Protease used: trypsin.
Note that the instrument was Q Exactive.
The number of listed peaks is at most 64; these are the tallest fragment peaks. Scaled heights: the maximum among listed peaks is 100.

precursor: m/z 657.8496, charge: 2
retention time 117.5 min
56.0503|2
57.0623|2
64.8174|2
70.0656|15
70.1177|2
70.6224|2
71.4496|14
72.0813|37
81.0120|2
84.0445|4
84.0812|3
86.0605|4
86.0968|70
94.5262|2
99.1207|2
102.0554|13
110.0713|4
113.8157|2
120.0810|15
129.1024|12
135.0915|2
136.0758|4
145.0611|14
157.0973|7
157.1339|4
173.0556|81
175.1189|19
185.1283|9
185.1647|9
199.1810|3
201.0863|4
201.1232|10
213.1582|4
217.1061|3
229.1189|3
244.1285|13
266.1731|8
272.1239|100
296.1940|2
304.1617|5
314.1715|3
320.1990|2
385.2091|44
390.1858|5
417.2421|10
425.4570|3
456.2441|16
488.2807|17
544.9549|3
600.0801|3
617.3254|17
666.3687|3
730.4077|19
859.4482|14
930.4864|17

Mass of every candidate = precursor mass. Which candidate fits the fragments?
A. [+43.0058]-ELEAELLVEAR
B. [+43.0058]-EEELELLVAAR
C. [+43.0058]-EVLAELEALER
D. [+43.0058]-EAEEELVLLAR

Answer: C
A count of matched b and y ions gives 2 for A, 2 for B, 12 for C and 2 for D.

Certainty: very likely
Fragment assignments: y1 +R 175.1189 | y2 +E 304.1617 | y3 +L 417.2421 | y4 +A 488.2807 | y5 +E 617.3254 | y6 +L 730.4077 | y7 +E 859.4482 | y8 +A 930.4864 | b1 +[+43.0058]-E 173.0556 | b2 +V 272.1239 | b3 +L 385.2091 | b4 +A 456.2441 | a1 145.0611 | a2 244.1285 | int. LA-28 157.1339 | int. LA 185.1283 | int. VL-28 185.1647 | int. AE 201.0863 | int. VL 213.1582 | int. LAE 314.1715 | V immonium 72.0813 | E-18 immonium 84.0445 | L/I immonium 86.0968 | E immonium 102.0554